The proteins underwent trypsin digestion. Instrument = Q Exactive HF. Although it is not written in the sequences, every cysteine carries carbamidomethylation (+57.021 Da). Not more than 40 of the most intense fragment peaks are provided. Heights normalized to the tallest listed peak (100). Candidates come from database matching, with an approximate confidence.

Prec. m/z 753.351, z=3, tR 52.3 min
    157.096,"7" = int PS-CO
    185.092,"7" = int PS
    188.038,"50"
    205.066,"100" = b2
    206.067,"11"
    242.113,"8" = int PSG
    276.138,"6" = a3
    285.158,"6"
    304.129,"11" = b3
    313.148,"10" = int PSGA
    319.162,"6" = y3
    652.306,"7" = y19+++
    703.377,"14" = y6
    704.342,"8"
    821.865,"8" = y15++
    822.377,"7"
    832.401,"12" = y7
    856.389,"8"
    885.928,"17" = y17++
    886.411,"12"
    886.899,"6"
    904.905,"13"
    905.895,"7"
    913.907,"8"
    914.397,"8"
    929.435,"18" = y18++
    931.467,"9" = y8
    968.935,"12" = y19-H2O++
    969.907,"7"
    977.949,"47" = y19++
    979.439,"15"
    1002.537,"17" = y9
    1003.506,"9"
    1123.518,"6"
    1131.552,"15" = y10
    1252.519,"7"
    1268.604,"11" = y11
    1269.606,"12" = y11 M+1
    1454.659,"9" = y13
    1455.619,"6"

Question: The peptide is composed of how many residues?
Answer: 22 residues in total.

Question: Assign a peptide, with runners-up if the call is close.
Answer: GM[Oxidation]VPSGASTGEHEAVELRDGDK 99%